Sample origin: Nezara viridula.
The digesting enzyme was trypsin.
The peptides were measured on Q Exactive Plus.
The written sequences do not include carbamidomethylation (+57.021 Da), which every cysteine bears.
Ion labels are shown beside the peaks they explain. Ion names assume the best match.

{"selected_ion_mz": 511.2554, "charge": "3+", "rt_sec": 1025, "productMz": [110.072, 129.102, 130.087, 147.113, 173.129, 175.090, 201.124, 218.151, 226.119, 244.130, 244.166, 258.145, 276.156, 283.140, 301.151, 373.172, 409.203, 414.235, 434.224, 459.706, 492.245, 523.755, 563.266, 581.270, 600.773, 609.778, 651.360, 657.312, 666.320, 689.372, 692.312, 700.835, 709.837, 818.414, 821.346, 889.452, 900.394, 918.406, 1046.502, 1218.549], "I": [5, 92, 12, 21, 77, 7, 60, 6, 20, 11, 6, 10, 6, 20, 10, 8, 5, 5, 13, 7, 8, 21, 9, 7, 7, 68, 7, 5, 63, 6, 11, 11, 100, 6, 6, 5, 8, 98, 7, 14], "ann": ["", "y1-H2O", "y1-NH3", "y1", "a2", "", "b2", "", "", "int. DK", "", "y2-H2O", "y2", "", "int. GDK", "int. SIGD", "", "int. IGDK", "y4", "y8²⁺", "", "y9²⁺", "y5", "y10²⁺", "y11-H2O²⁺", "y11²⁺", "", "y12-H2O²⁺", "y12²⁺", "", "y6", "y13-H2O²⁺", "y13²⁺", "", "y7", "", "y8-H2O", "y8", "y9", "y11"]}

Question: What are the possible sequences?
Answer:
1) ISIGDKPEEEGTEK (near certain, 99%)

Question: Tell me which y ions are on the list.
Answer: y1, y2, y4, y5, y6, y7, y8, y9, y10, y11, y12 and y13.

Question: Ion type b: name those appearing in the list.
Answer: b2.